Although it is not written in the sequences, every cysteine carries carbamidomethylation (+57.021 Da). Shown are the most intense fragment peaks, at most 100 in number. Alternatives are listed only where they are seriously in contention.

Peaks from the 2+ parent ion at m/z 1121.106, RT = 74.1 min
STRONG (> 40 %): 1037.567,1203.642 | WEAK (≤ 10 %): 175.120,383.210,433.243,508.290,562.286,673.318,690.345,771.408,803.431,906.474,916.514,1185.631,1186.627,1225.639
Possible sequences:
* (pyro)-QQNKVLDTKWTLLQEQGTK | 90%
Mods: cyclisation to pyroglutamate on the N-terminus | Theoretical neutral mass: 2240.1801 Da | Bond coverage: 6 of 18 | Neutral mass: 2240.197 Da | Stretches of unproven order: Q1-K9, W10-T11, Q16-K19
Fragment assignments: 433.243 = y4; 562.286 = y5; 690.345 = y6; 803.431 = y7; 916.514 = y8; 1203.642 = y10; 673.318 = y6-NH3; 1185.631 = y10-H2O; 1186.627 = y10-H2O iso1

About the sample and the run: Source organism: Homo sapiens. Fragmentation by HCD.